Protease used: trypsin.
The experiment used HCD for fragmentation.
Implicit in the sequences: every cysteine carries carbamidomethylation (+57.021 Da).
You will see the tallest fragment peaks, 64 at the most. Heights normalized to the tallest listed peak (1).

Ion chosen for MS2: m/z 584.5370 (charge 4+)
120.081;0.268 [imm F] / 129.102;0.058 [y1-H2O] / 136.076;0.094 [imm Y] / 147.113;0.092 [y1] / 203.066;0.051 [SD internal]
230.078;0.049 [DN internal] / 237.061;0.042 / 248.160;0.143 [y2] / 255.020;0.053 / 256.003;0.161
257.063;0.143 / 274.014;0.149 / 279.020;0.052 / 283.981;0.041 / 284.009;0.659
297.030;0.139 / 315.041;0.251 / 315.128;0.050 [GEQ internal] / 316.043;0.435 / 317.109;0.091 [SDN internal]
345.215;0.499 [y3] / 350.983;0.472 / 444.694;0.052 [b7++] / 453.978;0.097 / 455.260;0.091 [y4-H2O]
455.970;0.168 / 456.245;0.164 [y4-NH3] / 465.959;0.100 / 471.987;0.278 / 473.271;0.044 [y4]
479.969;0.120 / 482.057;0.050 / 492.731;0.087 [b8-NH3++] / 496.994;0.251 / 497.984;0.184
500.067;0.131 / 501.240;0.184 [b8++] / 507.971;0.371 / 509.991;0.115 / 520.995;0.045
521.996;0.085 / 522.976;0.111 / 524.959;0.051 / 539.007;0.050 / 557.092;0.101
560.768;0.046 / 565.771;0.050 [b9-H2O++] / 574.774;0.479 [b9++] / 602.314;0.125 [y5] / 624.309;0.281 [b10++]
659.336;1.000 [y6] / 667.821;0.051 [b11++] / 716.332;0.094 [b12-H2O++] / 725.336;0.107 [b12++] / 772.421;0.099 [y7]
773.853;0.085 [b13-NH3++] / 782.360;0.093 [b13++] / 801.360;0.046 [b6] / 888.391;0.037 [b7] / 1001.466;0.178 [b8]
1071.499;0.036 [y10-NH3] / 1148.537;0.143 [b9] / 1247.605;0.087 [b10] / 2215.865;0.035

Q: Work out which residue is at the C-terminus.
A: K (lysine).

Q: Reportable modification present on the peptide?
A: No, nothing to report.

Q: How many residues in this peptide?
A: It contains 20 residues.

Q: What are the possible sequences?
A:
* KEEHNYSLFVSDNLGEQPTK 99%

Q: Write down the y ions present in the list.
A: y1, y2, y3, y4, y5, y6 and y7.

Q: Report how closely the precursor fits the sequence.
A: Referenced to the computed m/z of 584.5355, the error is +2.6 ppm.

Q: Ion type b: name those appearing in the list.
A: b6, b7, b8, b9, b10, b11, b12 and b13.

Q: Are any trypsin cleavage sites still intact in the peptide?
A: 1 found, after K1.